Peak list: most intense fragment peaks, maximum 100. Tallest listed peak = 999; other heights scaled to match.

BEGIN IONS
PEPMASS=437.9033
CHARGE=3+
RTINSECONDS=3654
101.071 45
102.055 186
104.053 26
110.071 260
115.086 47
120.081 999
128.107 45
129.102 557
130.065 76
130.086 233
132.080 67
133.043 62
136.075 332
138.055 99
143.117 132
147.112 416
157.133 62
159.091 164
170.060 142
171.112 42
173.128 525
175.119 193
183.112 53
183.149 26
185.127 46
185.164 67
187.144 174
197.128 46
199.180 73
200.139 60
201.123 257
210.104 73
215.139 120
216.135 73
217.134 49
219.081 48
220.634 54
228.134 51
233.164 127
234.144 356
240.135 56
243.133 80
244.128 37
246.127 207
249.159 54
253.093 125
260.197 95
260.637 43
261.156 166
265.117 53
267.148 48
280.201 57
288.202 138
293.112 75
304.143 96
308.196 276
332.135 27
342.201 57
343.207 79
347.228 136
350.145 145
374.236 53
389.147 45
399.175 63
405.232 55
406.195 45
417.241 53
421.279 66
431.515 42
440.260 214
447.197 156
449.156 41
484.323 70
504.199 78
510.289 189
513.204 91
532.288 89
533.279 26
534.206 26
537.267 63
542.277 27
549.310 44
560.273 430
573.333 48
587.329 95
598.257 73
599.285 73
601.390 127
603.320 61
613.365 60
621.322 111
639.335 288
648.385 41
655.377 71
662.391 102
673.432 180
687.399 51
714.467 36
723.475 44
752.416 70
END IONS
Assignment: DHPPLIEYLSK
Conf.: near certain
Molecular formula: C61H94N14O18; Matched intensity: 34%; Bonds covered: 9 of 10; Taxon: Nasonia vitripennis; Order not shown by the fragments: D1-H2
Explained peaks: 129.102: y1-H2O | 147.112: y1 | 234.144: y2 | 136.075: imm(Y) | 639.335: y5 | 308.196: PPL internal | 110.071: imm(H) | 130.086: y1-NH3 | 510.289: y4 | 102.055: imm(E) | 447.197: b4 | 350.145: b3 | 347.228: y3 | 253.093: b2 | 621.322: y5-H2O | 216.135: y2-H2O | 752.416: y6 | 421.279: PPLI internal | 406.195: IEY internal | 332.135: b3-H2O

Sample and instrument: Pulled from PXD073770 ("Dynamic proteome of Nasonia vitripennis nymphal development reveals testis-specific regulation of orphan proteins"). In terms of species, the sample is from Nasonia vitripennis. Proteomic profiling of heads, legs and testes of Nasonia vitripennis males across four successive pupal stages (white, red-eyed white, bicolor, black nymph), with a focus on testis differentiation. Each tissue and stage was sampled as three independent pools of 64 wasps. Proteins were digested with trypsin. Data acquired on Q Exactive HF.